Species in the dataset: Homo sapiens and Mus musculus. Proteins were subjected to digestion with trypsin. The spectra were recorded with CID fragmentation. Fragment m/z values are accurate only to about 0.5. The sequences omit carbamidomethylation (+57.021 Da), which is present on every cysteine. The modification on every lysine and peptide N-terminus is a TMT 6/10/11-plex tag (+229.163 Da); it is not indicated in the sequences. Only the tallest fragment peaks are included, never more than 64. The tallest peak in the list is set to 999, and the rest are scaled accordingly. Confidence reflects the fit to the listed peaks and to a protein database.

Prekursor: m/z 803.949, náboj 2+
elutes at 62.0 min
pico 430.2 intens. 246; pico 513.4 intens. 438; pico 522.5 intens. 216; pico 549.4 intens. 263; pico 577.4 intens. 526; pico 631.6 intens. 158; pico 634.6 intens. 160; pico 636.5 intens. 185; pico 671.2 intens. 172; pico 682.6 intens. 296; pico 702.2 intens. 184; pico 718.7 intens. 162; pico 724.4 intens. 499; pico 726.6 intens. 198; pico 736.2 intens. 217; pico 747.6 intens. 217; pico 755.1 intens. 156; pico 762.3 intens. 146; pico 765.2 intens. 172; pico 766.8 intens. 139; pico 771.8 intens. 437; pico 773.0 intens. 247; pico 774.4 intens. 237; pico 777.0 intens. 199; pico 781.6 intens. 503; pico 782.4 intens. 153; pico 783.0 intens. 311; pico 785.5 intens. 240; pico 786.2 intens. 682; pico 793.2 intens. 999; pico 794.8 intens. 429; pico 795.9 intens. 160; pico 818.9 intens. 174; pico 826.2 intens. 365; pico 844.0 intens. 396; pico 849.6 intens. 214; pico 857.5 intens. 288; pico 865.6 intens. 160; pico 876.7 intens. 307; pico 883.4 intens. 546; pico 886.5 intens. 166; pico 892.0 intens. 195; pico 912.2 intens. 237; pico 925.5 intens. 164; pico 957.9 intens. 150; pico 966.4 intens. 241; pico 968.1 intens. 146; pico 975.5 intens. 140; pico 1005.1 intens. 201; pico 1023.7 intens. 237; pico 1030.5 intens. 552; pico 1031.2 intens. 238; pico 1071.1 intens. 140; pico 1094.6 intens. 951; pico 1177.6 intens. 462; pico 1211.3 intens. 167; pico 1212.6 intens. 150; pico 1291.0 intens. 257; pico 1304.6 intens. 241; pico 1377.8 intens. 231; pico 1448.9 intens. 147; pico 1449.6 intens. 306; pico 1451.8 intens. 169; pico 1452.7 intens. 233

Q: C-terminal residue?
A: Arginine, R.

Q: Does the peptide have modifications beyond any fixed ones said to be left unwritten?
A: No reportable modification.

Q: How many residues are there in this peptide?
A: 13 residues long.

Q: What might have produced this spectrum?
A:
#1 SLFFGGQGAPLQR [0.99]

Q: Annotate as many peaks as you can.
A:
y(4): 513.4
y(8): 826.2
y(9): 883.4
y(10): 1030.5
y(11): 1177.6
b(2): 430.2
b(3): 577.4
b(4): 724.4
b(5): 781.6
b(7): 966.4
b(8): 1023.7
b(9): 1094.6
b(11): 1304.6
a(3): 549.4
precursor-H2O^2: 794.8
b(5)+i: 782.4

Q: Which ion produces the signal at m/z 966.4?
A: m/z 966.4 = b(7); the first 7 residues (SLFFGGQ), charge 1+.